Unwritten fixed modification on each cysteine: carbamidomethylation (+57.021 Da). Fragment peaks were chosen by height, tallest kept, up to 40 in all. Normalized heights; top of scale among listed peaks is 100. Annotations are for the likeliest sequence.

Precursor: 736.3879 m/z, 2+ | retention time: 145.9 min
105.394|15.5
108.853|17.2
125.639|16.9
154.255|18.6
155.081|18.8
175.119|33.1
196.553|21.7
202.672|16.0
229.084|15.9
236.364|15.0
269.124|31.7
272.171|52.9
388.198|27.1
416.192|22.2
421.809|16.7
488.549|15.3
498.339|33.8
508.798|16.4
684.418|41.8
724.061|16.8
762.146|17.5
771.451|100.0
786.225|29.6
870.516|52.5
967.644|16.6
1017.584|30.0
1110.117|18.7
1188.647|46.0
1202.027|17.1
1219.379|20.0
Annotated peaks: internal PG at 155.08 | y1 at 175.12 | internal PGN at 269.12 | y2 at 272.17 | internal PGNF at 416.19 | y4 at 498.34 | y5 at 684.42 | y6 at 771.45 | y7 at 870.52 | y8 at 1017.58 | y10 at 1188.65
Best match: DAPGNFVSWLIPR (99%)
Modified residues: none
Calculated monoisotopic mass: 1470.7619 Da
Precursor error: -0.5 ppm
Cleavages seen: 8 of 12
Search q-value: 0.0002
Source protein: Zgc:136439 (zgc:136439, A0A671V241)
Protein positions: 223-235
Protein's organism: Sparus aurata

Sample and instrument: The sample derives from Sparus aurata. Label-free shotgun proteomics of gilthead seabream liver to characterise the hepatic stress response. Three separate trials (overcrowding, repeated net handling with air exposure, and hypoxia) each compared a control group with a challenged group in triplicate tanks, with two fish sampled per tank. enzyme=trypsin. The spectra were recorded on Q Exactive.